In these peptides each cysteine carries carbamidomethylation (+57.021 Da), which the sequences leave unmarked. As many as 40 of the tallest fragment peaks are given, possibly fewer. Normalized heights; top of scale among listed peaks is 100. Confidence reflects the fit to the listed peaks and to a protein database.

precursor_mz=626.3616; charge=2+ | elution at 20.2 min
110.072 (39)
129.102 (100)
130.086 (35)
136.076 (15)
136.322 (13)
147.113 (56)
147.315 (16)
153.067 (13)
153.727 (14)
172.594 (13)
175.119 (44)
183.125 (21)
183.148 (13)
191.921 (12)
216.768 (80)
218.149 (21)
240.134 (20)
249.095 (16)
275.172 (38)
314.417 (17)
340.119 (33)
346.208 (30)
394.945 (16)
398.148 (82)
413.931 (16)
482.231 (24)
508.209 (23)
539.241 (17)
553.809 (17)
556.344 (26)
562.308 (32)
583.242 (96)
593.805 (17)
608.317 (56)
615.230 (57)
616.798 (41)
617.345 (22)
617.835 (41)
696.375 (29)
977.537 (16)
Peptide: [Delta:H(2)C(2)]-RAQGEKPLAGAK
Estimated probability: 0.65
Assignments: 129.102 (y1-H2O) | 130.086 (y1-NH3) | 147.113 (y1) | 183.125 (b1) | 218.149 (y2) | 275.172 (y3) | 346.208 (y4) | 556.344 (y6) | 696.375 (b6) | 977.537 (b9)

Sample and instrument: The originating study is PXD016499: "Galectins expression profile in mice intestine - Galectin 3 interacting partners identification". The sample was prepared from Mus musculus. The peptides result from digestion with trypsin. Peptide fragmentation: HCD.